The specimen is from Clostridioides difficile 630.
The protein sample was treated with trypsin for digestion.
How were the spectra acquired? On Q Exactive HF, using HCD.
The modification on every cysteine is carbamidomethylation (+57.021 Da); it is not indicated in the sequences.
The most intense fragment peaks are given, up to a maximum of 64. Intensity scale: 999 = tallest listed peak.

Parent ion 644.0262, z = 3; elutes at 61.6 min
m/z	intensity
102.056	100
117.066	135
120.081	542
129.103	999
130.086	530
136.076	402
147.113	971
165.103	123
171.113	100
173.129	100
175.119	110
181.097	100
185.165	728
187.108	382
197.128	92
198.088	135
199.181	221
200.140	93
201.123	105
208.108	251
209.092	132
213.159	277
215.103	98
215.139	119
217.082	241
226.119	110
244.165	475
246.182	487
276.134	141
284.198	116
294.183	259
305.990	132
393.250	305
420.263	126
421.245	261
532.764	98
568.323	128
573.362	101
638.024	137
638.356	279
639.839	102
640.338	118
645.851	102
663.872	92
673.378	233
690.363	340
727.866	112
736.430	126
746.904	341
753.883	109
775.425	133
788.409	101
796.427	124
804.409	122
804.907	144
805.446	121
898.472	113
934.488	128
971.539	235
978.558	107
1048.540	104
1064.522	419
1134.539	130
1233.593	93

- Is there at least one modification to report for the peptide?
  No, none.

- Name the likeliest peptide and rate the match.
  QPLVLTGNENKYDVIVK
Conf.: very high

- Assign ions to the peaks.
  102.056 -> E immonium; 129.103 -> y1-H2O; 130.086 -> y1-NH3; 136.076 -> Y immonium; 147.113 -> y1; 208.108 -> b2-H2O; 209.092 -> b2-NH3; 226.119 -> b2; 246.182 -> y2; 420.263 -> b4-H2O; 421.245 -> b4-NH3; 573.362 -> y5; 638.024 -> prec-H2O 3+; 638.356 -> prec-NH3 3+; 639.839 -> y11 2+; 640.338 -> y11 2+ isotope; 690.363 -> y12 2+; 727.866 -> b13-H2O 2+; 736.430 -> y6; 746.904 -> y13 2+; 978.558 -> y8; 1048.540 -> b10-H2O

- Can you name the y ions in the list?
  y1, y2, y5, y6, y8, y11, y12 and y13.

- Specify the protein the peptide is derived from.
  Small ribosomal subunit protein uS9 (rpsI, Q18CJ5), residues 50 to 66.

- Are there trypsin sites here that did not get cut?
  The missed-cleavage count is 1, with no cut after K11.

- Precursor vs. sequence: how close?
  Calculated m/z 644.0263 implies an error of -0.2 ppm.